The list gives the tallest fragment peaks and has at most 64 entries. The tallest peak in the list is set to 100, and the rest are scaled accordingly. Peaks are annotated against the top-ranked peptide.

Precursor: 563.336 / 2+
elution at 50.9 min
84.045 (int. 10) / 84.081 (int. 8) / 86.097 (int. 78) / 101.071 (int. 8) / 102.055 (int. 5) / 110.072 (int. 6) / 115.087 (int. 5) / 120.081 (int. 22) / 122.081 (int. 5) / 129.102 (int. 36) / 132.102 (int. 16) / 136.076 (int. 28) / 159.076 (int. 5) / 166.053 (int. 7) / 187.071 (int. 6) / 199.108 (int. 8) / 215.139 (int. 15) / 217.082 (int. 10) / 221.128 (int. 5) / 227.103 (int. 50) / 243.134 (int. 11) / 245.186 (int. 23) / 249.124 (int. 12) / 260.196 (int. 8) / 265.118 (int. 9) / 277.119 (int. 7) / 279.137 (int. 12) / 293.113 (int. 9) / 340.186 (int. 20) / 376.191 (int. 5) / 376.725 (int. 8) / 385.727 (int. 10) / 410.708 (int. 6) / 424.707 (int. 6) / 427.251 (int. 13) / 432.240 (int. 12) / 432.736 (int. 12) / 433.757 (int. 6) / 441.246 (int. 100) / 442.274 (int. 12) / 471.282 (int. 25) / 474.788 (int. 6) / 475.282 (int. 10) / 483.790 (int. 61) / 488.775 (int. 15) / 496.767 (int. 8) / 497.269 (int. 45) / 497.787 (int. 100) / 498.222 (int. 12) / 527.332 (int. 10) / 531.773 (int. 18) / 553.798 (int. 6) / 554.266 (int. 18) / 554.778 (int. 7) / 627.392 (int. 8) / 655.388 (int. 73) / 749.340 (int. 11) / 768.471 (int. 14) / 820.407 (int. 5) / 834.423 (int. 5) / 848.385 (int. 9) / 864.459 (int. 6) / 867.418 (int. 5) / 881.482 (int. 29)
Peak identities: 132.10 y1; 245.19 y2; 471.28 y4; 527.33 b4; 655.39 b5; 376.73 b6++; 881.48 b7; 441.25 b7++; 497.79 b8++; 864.46 b7-NH3; 432.24 b7-H2O++; 432.74 b7-NH3++; 627.39 a5; 199.11 int. PE-CO; 215.14 int. EI-CO; 227.10 int. PE; 243.13 int. EI; 340.19 int. PEI; 84.05 immonium E-H2O; 84.08 immonium K-NH3; 86.10 immonium L/I; 101.07 immonium Q; 102.06 immonium E
Putative peptide: REKIQPEIL
Confidence: almost certain
Also possible: none found
Modified residues: none
Elemental formula: C50H88N14O15
Bond coverage: 5 of 8
From protein: Engulfment and cell motility protein 2 (ELMO2, Q96JJ3)
Position in protein: 530-538
Neutral mass: 1124.657 Da

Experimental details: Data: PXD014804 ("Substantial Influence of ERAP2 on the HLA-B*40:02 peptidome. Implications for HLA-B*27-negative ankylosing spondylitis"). Derived from Homo sapiens. Sample conditions: strain: HMy2.C1R transfected with HLA-B*40:02; material: B lymphoblastoid cells; extract: HLA class I-bound peptides (W6/32 immunoaffinity, acid elution). The samples were not digested with a protease. Fragmentation: HCD; instrument: Q Exactive.